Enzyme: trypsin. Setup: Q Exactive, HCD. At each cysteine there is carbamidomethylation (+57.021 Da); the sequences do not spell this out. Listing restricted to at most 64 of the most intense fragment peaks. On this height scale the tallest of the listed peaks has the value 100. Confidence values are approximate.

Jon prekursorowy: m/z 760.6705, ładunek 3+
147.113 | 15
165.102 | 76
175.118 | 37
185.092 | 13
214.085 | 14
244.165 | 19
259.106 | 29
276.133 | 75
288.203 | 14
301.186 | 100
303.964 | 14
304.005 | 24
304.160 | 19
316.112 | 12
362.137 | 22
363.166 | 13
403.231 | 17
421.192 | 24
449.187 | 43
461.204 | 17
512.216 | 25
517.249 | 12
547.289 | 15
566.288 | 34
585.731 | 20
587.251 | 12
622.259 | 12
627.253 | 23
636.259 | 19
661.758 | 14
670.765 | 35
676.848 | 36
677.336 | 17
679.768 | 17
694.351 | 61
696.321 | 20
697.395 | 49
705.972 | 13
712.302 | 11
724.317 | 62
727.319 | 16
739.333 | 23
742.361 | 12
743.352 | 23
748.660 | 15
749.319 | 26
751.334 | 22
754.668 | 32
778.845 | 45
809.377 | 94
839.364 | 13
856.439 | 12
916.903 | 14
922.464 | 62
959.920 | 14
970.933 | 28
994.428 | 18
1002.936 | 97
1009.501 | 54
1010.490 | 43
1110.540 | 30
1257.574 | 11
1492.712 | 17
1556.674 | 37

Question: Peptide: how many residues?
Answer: 19 amino acid residues.

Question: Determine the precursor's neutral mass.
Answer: By the relation M = (m/z − 1.00728) × 3, M is 2278.990 Da.

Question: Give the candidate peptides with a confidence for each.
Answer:
- FQSSHHPSDM[Oxidation]TSLDQYVER, 0.99

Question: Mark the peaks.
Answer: y1 (175.118), y2 (304.160), y3 (403.231), y4 (566.288), y5 (694.351), y6 (809.377), y7 (922.464), y8 (1009.501), y9 (1110.540), y10 (1257.574), y13 (1556.674), y13(2+) (778.845), y17(2+) (1002.936), b2 (276.133), b3 (363.166), b5 (587.251), b6 (724.317), b9(2+) (512.216), b10(2+) (585.731), b11(2+) (636.259), b12(2+) (679.768), y17-64(2+) (970.933), y17-17(2+) (994.428), b2-17 (259.106), b11-18(2+) (627.253), b12-18(2+) (670.765), b13-18(2+) (727.319), a6 (696.321), p-64(3+) (739.333), p-18(3+) (754.668), internal PS (185.092), internal SSHH (449.187)